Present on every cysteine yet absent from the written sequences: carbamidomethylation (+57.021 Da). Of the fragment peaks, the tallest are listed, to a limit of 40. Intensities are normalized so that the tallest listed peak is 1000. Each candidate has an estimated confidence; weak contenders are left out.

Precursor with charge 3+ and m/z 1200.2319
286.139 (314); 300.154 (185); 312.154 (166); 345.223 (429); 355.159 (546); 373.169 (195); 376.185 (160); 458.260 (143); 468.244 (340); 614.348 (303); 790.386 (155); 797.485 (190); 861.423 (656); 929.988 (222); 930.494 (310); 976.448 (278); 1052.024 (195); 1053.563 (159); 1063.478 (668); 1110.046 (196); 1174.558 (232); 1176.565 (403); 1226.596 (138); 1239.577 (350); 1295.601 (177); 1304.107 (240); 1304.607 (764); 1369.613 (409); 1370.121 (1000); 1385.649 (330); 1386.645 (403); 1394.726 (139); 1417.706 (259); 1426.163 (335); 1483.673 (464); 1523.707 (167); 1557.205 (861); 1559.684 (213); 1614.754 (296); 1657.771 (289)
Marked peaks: 345.223 y3, 790.386 y7, 976.448 y9, 1063.478 y10, 1176.565 y11, 1417.706 y13, 929.988 y17(2+), 1052.024 y19(2+), 1239.577 y22(2+), 1304.107 y23(2+), 1426.163 y25(2+), 1483.673 y26(2+), 1557.205 y27(2+), 286.139 b3, 373.169 b4, 861.423 b8, 1369.613 b24(2+), 355.159 b4-H2O, 468.244 b5-H2O, 376.185 internal IFD, 930.494 y17(2+) M+1, 1370.121 b24(2+) M+1
Best candidate: GVESIFDIMEMEDEDRTALLQLSDAQMADVAR
P(correct): 0.99
Alternative assignments: none
Mods: none
Chemical formula: C150H244N40O56S3
Calculated monoisotopic mass: 3597.6637 Da
Error: +2.8 ppm
Matched intensity: 66%
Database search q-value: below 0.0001
Measured neutral mass: 3597.674 Da
Order taken from the database: G1-E3, M11-D13, E14-D15, R16-L19, L20-Q21, Q26-D29, V30-R32

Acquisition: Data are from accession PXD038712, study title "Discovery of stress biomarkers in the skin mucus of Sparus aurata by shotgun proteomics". The biological source of the sample is Sparus aurata. Sample details: material: skin mucus; treatment: hypoxia. The peptides result from digestion with trypsin. The mass spectrometer was Q Exactive.